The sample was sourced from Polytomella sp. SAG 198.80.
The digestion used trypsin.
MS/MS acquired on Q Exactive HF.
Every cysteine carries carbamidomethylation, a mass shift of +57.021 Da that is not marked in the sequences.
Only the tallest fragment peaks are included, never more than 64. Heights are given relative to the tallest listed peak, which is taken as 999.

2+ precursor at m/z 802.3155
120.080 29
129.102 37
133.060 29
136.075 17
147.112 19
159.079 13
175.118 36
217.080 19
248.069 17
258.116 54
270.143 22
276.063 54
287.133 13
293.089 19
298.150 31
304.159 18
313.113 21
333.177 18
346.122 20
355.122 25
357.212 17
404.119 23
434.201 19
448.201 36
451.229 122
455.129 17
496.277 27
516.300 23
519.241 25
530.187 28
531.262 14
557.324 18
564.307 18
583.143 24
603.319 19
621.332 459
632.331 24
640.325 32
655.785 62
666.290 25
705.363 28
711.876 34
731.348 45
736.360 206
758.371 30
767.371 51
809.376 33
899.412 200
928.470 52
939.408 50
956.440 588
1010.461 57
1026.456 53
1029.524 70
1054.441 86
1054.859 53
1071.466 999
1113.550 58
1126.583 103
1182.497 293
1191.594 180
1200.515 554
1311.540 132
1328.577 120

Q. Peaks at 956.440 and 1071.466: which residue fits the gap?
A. The interval measures 115.026 and matches asparagine (N) with deamidation, residue mass 115.027.

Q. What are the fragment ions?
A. 175.118 = y1 | 304.159 = y2 | 451.229 = y3 | 564.307 = y4 | 621.332 = y5 | 736.360 = y6 | 899.412 = y7 | 956.440 = y8 | 1071.466 = y9 | 1200.515 = y10 | 1328.577 = y11 | 276.063 = b2 | 404.119 = b3 | 287.133 = y2-17 | 434.201 = y3-17 | 603.319 = y5-18 | 939.408 = y8-17 | 1054.441 = y9-17 | 1182.497 = y10-18 | 1311.540 = y11-17 | 655.785 = y11-18^2 | 248.069 = a2 | 120.080 = imm F | 136.075 = imm Y

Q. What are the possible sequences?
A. DCQEN(+0.98)GYDGIFER
Est. probability: 99%
Lower-ranked matches: none found

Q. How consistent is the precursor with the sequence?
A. -5.7 ppm, based on a calculated m/z of 802.3201.

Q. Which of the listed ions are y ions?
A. y1, y2, y3, y4, y5, y6, y7, y8, y9, y10 and y11.

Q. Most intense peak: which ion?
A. The ion observed at m/z 1071.466 is y9. It represents the last 9 residues (NGYDGIFER), charge 1+.

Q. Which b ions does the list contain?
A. b2 and b3.